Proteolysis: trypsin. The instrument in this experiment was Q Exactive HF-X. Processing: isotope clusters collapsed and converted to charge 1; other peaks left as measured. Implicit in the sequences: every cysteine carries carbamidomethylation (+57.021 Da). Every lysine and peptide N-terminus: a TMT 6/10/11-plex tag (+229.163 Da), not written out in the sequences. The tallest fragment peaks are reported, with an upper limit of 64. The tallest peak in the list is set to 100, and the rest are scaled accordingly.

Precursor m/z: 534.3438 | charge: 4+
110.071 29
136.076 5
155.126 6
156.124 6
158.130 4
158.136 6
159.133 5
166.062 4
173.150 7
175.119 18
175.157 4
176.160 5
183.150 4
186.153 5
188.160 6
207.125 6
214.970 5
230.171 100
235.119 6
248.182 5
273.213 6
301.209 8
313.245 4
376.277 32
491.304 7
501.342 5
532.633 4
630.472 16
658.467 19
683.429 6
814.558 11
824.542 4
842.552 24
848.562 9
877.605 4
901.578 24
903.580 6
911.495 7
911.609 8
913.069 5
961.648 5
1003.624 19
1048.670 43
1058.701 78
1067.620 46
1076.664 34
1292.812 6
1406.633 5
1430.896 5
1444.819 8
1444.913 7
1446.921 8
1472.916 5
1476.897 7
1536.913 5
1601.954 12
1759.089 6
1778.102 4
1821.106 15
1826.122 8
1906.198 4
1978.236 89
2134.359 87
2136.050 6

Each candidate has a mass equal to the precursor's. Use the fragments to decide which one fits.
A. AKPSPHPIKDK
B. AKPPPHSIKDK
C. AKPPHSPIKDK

Answer: A

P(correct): 99%
Fragment matches: {"376.277": "y1", "491.304": "y2", "848.562": "y3", "961.648": "y4", "1058.701": "y5", "1292.812": "y7", "1476.897": "y9", "301.209": "b1", "658.467": "b2", "842.552": "b4", "1076.664": "b6", "1759.089": "b10", "824.542": "b4-H2O", "273.213": "a1", "630.472": "a2", "814.558": "a4", "1048.670": "a6", "2134.359": "precursor", "683.429": "int. PIKD", "110.071": "immonium H", "230.171": "tag ion"}